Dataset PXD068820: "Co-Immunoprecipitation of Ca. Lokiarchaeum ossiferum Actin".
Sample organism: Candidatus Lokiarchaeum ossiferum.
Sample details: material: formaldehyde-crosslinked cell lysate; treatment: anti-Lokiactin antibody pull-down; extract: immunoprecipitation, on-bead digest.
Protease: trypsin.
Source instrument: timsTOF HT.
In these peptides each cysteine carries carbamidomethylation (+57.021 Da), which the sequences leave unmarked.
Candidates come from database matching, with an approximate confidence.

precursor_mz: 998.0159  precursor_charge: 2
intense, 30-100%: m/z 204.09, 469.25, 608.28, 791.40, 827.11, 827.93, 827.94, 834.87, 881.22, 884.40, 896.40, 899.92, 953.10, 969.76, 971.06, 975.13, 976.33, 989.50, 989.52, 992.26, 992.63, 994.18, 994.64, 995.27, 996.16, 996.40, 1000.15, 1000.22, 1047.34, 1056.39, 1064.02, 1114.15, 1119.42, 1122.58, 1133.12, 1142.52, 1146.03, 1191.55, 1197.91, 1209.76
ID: PGDAPVAEFPIDDVNVLAR (low)
Precursor neutral mass: 1994.017 Da
Marked peaks:
m/z 827.94: y15++
m/z 884.40: b9
m/z 989.50: prec-NH3++
m/z 1191.55: b12-H2O